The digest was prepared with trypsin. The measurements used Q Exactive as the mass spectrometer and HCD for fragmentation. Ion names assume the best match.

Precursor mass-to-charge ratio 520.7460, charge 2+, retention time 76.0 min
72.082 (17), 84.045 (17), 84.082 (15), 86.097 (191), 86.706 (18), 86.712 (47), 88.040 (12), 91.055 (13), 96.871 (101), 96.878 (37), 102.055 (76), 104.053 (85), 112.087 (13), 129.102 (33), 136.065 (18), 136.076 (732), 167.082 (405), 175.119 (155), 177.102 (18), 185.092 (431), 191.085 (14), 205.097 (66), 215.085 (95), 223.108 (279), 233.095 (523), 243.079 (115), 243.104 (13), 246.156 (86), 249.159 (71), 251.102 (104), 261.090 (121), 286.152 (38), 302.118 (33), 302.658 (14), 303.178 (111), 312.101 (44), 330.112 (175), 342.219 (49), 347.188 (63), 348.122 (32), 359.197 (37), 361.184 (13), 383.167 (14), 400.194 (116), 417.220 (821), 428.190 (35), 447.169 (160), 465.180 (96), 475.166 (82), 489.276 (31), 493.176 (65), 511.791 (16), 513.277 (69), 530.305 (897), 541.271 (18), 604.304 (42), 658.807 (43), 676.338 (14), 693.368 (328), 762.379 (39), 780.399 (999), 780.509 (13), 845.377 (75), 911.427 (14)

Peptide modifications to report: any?
No, none.

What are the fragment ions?
175.119 is y1, 303.178 is y2, 417.220 is y3, 530.305 is y4, 693.368 is y5, 347.188 is y5++, 780.399 is y6, 261.090 is b2, 348.122 is b3, 286.152 is y2-NH3, 400.194 is y3-NH3, 513.277 is y4-NH3, 676.338 is y5-NH3, 243.079 is b2-H2O, 330.112 is b3-H2O, 493.176 is b4-H2O, 102.055 is a1, 233.095 is a2, 223.108 is int(SY-CO), 251.102 is int(SY), 84.045 is E-H2O immonium, 86.097 is L/I immonium, 104.053 is M immonium, 112.087 is R-NH3 immonium, 136.076 is Y immonium

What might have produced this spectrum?
- EMSYINQR [almost certain, 99%]

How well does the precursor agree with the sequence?
Taking 520.7451 as the calculated m/z, the error equals +1.7 ppm.